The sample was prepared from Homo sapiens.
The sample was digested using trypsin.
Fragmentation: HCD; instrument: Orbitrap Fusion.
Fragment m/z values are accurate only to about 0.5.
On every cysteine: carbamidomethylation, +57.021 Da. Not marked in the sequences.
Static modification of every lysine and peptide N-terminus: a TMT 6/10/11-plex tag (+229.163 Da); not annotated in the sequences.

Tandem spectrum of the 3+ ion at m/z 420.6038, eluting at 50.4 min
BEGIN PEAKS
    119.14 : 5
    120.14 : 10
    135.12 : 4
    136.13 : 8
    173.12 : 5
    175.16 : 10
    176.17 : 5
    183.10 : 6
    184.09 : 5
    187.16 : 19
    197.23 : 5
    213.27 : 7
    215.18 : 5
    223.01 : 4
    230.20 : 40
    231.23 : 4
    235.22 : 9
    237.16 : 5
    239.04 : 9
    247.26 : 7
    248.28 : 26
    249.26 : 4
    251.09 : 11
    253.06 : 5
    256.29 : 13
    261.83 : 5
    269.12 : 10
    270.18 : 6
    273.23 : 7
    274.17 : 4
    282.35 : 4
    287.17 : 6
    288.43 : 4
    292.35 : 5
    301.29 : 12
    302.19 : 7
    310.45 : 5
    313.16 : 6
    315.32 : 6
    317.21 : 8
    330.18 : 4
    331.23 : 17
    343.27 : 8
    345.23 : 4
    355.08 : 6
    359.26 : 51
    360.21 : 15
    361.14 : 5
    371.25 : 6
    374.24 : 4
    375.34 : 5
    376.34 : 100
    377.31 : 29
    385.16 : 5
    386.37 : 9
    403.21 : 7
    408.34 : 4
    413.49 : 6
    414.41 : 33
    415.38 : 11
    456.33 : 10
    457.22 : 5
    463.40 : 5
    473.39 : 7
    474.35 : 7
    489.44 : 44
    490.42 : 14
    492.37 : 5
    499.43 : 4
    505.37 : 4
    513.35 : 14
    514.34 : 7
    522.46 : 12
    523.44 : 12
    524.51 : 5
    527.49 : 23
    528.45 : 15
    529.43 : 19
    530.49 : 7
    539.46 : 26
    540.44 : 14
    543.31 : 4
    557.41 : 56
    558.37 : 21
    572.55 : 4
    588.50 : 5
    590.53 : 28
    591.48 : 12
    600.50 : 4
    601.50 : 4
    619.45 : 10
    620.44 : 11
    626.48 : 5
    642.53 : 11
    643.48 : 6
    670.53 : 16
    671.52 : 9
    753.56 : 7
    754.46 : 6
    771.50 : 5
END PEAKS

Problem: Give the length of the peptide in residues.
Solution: Peptide length = 7 residues.

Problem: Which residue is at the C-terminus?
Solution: K (lysine).

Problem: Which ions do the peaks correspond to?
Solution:
y1 +K	376.34
y2 +L	489.44
y3 +T	590.53
b1 +E	359.26
b2 +P	456.33
b3 +T	557.41
b4 +L	670.53
b5 +T	771.50
b5²⁺	386.37
b3-H2O	539.46
a1	331.23
a3	529.43
parent-H2O³⁺	414.41
b1 isotope	360.21
y1 isotope	377.31
y2 isotope	490.42
b3 isotope	558.37
y3 isotope	591.48
b4 isotope	671.52

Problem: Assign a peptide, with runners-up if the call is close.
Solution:
- EPTLTLK: 0.85
- EPTLTIK: 0.10

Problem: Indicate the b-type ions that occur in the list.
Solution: b1, b2, b3, b4 and b5.

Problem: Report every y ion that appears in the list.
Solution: y1, y2 and y3.

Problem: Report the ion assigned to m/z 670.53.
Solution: The peak at m/z 670.53 is b4: the first 4 residues (EPTL), charge 1+.